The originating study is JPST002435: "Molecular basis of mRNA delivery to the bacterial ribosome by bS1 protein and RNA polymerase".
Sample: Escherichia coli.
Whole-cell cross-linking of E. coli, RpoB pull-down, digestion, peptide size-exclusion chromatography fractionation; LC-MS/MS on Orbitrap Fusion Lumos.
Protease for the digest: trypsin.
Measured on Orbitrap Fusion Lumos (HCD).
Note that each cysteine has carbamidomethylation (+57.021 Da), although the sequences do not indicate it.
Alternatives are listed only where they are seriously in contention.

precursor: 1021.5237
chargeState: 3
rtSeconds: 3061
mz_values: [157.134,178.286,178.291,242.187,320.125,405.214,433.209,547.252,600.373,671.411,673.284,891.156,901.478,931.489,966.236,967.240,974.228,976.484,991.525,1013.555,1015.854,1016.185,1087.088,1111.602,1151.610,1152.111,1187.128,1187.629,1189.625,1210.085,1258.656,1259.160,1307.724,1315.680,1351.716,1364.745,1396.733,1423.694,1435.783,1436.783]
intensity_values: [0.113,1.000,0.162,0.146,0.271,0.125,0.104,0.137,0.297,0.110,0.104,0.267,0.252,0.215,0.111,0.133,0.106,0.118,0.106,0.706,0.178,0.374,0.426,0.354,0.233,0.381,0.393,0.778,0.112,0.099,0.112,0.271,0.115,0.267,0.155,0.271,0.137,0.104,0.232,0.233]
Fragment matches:
600.373  y6
671.411  y7 +A
1111.602  y11
1307.724  y13 +PV
1364.745  y14 +G
1435.783  y15 +A
1013.555  y21^2
1087.088  y22^2 +F
1151.610  y23^2 +E
1187.128  y24^2 +A
1258.656  y25^2 +E[Methyl]
1315.680  y26^2 +N
320.125  b3 +FDG
433.209  b4 +L
547.252  b5 +N
976.484  b19^2
242.187  y2-18
673.284  b6-17
405.214  a4
1015.854  parent-17^3
1016.185  parent-17^3 M+1
1152.111  y23^2 M+1
1187.629  y24^2 M+1
1259.160  y25^2 M+1
1436.783  y15 M+1
Best match: FDGLNE[Methyl]AEFPGTVHVAGPVPDDIAPGSVLK 0.40 / something unlisted 0.60